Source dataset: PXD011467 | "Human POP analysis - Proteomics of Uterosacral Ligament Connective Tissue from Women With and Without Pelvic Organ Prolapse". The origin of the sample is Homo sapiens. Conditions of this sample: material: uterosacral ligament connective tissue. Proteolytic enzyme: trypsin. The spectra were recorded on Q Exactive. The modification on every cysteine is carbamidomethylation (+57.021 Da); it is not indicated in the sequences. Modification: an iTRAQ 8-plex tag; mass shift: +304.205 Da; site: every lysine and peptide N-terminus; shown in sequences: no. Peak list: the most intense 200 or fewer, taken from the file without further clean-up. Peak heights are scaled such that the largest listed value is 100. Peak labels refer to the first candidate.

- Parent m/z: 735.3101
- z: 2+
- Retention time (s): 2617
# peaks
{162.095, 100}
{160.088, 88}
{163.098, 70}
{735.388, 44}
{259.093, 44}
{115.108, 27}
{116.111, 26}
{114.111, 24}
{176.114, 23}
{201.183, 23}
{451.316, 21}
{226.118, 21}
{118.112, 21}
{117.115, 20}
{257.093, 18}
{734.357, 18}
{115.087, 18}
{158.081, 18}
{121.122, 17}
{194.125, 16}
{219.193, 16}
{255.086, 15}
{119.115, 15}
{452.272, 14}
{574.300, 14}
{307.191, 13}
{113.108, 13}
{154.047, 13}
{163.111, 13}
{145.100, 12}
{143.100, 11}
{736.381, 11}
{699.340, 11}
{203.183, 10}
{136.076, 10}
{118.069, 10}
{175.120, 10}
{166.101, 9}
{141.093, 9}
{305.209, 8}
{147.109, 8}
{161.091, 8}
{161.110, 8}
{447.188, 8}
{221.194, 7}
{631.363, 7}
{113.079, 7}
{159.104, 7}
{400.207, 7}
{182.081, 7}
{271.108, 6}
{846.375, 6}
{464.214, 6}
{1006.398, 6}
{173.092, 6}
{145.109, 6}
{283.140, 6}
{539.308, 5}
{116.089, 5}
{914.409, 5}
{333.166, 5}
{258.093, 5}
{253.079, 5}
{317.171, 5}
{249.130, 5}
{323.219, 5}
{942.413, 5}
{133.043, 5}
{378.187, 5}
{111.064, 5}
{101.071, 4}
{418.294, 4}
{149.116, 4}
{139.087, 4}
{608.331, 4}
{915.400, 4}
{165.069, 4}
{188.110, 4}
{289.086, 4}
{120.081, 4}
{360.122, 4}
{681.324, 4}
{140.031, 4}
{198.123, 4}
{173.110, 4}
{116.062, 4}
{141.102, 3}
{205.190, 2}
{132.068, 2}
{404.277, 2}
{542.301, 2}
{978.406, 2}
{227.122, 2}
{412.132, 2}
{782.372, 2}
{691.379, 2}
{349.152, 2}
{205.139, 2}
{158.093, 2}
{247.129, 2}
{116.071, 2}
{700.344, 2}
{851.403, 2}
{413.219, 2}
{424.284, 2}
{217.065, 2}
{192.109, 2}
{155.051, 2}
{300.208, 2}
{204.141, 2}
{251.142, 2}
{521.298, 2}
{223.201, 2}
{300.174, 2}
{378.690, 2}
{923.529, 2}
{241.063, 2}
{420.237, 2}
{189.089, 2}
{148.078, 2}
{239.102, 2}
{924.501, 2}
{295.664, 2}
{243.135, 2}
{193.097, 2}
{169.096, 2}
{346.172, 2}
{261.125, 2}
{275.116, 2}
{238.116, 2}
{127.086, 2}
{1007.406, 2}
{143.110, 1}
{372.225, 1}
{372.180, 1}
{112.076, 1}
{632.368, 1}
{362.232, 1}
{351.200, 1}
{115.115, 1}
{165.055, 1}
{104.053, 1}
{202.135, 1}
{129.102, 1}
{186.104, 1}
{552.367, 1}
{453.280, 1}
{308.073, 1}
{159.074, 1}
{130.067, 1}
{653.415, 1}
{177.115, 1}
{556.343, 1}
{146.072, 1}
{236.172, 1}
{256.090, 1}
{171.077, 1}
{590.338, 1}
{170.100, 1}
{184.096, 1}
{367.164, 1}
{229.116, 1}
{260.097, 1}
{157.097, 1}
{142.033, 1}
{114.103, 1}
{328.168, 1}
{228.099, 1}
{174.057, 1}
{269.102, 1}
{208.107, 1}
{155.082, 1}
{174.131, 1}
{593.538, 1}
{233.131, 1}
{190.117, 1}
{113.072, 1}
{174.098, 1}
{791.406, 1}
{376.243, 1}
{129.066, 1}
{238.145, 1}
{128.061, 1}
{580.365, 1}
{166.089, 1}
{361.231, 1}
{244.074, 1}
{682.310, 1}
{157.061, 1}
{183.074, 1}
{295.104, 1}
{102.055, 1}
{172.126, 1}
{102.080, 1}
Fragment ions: [(182.08, "y1 +Y"), (239.10, "y2 +G"), (464.21, "y4 +PQ"), (539.31, "b2 +FS"), (699.34, "b3 +C"), (846.38, "b4 +M[Oxidation]"), (1006.40, "b5 +C"), (349.15, "y3-H2O"), (447.19, "y4-NH3"), (521.30, "b2-H2O"), (681.32, "b3-H2O"), (782.37, "b4-CH4SO"), (942.41, "b5-CH4SO"), (424.28, "a1"), (978.41, "a5"), (101.07, "immonium Q"), (104.05, "immonium M"), (133.04, "immonium C(cam)"), (136.08, "immonium Y"), (305.21, "whole tag"), (113.11, "tag reporter"), (114.10, "tag reporter"), (114.11, "tag reporter"), (115.11, "tag reporter"), (115.12, "tag reporter"), (116.11, "tag reporter"), (117.12, "tag reporter"), (118.11, "tag reporter"), (119.12, "tag reporter"), (121.12, "tag reporter"), (700.34, "b3 13C"), (1007.41, "b5 13C")]
Ranked matches: {"FSCM[Oxidation]CPQGY": 0.80}